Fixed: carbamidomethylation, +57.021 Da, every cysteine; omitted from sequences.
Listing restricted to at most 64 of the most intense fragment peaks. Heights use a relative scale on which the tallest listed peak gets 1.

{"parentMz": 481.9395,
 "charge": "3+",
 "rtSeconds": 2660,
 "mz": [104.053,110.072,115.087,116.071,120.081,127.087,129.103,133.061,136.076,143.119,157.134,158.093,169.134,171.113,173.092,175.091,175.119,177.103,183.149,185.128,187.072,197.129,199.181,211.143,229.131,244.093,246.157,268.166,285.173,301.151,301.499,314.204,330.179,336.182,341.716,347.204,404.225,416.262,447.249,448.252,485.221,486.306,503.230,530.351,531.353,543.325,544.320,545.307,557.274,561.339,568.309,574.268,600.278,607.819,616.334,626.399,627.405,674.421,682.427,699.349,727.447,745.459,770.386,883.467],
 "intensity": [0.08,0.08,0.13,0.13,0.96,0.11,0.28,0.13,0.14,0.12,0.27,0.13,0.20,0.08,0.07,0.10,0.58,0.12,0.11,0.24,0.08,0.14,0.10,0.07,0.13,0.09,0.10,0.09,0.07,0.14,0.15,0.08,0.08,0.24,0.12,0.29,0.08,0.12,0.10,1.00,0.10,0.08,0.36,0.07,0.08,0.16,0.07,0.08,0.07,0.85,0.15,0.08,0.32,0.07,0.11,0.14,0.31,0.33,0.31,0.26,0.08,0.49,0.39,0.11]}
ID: AMKGDPVALLTTAR
Estimated probability: 99%
Modifications: none | Monoisotopic mass: 1442.7915 Da | Intensity explained: 59% | Protein: Glutamate--tRNA ligase (gltX, A0ABY6IC94) | Location: 405-418 | Measured neutral mass: 1442.797 Da
Fragment annotation: y4 at 448.25, y5 at 561.34, y1 at 175.12, y7 at 745.46, b8 at 770.39, b5 at 503.23, y6 at 674.42, b6 at 600.28, y3 at 347.20, int AL-CO at 157.13, b7 at 699.35, int AL at 185.13, int PV-CO at 169.13, y5-H2O at 543.33, int PV at 197.13, int KGD at 301.15, y2-NH3 at 229.13, y1-NH3 at 158.09, int VA-CO at 143.12, b9 at 883.47, b5-H2O at 485.22, a2 at 175.09, y2 at 246.16, int PVA at 268.17, immonium M at 104.05, y3-NH3 at 330.18, int VA at 171.11, y7-H2O at 727.45, int TA at 173.09

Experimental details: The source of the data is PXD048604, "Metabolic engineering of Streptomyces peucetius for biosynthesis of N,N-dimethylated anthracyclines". The sample under study is from Streptomyces peucetius subsp. caesius. The sample was digested using trypsin. Instrument = Q Exactive HF; fragmentation = HCD.